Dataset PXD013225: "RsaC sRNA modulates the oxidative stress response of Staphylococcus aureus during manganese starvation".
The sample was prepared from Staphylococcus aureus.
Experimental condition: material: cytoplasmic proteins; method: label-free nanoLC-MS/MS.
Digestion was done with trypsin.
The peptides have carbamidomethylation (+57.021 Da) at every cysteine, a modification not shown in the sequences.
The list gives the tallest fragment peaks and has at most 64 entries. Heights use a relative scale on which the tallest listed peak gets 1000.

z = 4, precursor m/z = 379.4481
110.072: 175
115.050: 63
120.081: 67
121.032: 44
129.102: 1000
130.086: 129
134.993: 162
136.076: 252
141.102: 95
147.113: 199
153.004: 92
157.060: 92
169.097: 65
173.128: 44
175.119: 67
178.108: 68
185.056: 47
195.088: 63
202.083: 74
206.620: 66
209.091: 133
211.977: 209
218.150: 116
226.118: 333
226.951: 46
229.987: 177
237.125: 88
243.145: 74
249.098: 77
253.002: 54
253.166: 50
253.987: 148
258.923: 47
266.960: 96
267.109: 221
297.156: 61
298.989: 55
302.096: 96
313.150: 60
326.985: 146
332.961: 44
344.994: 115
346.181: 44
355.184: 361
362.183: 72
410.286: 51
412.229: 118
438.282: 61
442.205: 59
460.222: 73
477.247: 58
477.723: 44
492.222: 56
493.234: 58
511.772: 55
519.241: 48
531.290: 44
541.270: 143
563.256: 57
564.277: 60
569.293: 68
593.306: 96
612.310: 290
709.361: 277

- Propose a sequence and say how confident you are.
  SNKYANKPAEGHAK
Assignment confidence: 0.99

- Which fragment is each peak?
  y1 +K at 147.113, y2 +A at 218.150, y3²⁺ +H at 178.108, y4 +G at 412.229, y4²⁺ at 206.620, y5 +E at 541.270, y6 +A at 612.310, y7 +P at 709.361, y7²⁺ at 355.184, y7³⁺ at 237.125, y10²⁺ +ANK at 511.772, y11²⁺ +Y at 593.306, y11⁴⁺ at 297.156, b2 +SN at 202.083, b4 +KY at 493.234, b5 +A at 564.277, y1-H2O at 129.102, y1-NH3 at 130.086, y7-H2O²⁺ at 346.181, b2-NH3 at 185.056, b3-NH3 at 313.150, int(NKYA) at 477.247, int(PAEGH) at 492.222, int(PAEGHA) at 563.256, imm. H at 110.072, imm. Y at 136.076